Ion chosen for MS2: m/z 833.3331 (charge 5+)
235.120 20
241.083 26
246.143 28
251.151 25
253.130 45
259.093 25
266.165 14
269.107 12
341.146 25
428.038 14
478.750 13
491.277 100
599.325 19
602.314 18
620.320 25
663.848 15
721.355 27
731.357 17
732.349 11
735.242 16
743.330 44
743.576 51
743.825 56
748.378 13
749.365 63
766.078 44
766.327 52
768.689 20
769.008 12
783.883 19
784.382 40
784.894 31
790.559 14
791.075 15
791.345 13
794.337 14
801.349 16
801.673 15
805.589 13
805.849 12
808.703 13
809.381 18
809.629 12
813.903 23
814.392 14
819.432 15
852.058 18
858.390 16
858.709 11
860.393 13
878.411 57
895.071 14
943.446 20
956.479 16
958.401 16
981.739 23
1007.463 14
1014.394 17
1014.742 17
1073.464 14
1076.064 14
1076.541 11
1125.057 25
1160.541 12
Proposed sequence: LLR[Label:13C(6)]DDEAHLQEDQGEEEC[Carbamidomethyl]FHDC[Carbamidomethyl]S[Phospho]AS[Phospho]FEEEPGADK[Label:2H(4)]
Assignment confidence: strong
Not ruled out: -
PTMs: a heavy SILAC label on R3, carbamidomethylation on C18, carbamidomethylation on C22, phosphorylation on S23, phosphorylation on S25 and a SILAC label on K34
Chemical formula: C158[13C]6H240[2H]4N46O73P2S2
Calculated monoisotopic mass: 4161.6164 Da
Precursor error: +3.1 ppm
Intensity explained: 31%
Bond coverage: 12 of 33
From protein: Tetratricopeptide repeat protein 1 (TTC1, Q99614)
Residues: 45-78
Taxon: Homo sapiens
Precursor neutral mass: 4161.629 Da
Peak identities: 246.143 y5++; 266.165 y2; 341.146 PGAD internal; 478.750 b8++; 491.277 y5; 599.325 b10++; 620.320 y6; 663.848 b11++; 721.355 b12++; 749.365 y7; 813.903 b14++; 819.432 b7; 860.393 y8-H2O; 878.411 y8; 1007.463 b17++

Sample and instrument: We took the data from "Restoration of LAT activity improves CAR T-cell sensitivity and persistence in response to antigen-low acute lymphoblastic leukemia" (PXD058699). Sample: Homo sapiens. The sample: strain: Jurkat (CD22BBz CAR clone) co-incubated with NALM6; material: cells; time: 15 min co-incubation; extract: phosphopeptides (TiO2 and Fe-NTA enrichment); fraction: high pH fraction 11. Digestion enzyme: trypsin. Run on Q Exactive HF-X, fragmented with HCD.